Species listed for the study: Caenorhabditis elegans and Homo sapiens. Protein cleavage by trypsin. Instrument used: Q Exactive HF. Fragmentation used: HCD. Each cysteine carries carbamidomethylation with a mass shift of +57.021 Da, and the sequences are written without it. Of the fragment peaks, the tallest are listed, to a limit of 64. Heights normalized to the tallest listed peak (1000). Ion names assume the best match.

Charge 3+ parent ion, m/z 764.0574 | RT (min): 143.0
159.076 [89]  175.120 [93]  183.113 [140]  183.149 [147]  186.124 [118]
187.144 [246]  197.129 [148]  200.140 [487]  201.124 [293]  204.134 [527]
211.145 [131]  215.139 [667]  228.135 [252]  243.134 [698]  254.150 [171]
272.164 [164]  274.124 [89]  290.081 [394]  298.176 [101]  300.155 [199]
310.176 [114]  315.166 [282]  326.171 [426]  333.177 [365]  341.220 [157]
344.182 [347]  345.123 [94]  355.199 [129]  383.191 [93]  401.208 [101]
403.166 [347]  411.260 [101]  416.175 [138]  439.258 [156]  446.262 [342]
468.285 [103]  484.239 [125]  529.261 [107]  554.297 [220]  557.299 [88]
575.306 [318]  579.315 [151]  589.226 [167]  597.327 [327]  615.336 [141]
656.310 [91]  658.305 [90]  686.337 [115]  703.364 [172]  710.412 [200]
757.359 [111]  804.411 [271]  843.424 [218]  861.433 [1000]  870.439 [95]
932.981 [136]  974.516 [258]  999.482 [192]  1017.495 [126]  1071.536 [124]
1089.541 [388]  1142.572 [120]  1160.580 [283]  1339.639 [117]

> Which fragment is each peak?
861.433  y_8
243.134  b_2
215.139  a_2
204.134  y_2
326.171  b_3-H2O
290.081  internal CE
1089.541  y_10
333.177  y_3
344.182  b_3
403.166  internal ICE
446.262  y_4
597.327  b_6-H2O
575.306  y_5
1160.580  y_11
315.166  y_3-H2O
804.411  y_7
974.516  y_9
843.424  y_8-H2O
710.412  b_7-H2O
300.155  internal LAD
999.482  b_9-H2O
703.364  y_6
439.258  b_4-H2O
615.336  b_6
416.175  internal GTQE
1017.495  b_9
1071.536  y_10-H2O
1142.572  y_11-H2O
186.124  y_2-H2O
686.337  y_6-NH3
870.439  b_8-H2O
274.124  internal IC
159.076  internal GT
557.299  y_5-H2O

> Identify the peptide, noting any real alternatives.
  LETIGTICELADLGTQELEGK [0.99]